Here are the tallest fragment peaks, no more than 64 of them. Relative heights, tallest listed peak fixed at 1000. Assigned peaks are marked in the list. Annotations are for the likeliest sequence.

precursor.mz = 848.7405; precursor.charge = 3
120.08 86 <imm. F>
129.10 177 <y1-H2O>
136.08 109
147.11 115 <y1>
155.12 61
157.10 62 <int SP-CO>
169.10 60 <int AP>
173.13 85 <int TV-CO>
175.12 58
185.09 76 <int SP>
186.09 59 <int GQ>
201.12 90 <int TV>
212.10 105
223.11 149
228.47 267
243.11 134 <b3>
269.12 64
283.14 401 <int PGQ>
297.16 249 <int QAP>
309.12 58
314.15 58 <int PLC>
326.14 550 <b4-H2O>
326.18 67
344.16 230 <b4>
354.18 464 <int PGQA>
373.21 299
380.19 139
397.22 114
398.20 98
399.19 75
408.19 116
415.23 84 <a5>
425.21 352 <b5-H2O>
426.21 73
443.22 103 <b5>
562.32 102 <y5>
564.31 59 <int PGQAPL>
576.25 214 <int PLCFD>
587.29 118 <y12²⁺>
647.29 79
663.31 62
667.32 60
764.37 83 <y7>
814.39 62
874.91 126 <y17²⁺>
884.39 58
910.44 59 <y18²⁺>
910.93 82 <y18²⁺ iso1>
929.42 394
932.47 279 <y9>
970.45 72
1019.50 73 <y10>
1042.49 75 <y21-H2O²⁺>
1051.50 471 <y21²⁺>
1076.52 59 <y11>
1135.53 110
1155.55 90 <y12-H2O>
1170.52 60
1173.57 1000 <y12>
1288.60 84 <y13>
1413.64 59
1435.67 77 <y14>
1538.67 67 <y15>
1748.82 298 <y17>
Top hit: GGQTVPGQAPLCFDPGSPASDKTEGK (confidence 0.99)
Modifications: none; Formula: C108H170N30O39S; Theoretical neutral mass: 2543.1962 Da; Share of listed intensity explained: 71%; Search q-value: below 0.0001; Protein's organism: Homo sapiens; Neutral mass: 2543.200 Da

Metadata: Material from Homo sapiens was analysed. Experimental condition: strain: HEK-293T; material: nuclear extract; extract: mNeonGreen-Trap immunoprecipitation. Digest: trypsin. Fragmentation was carried out by HCD, with Orbitrap Exploris 480 as the instrument.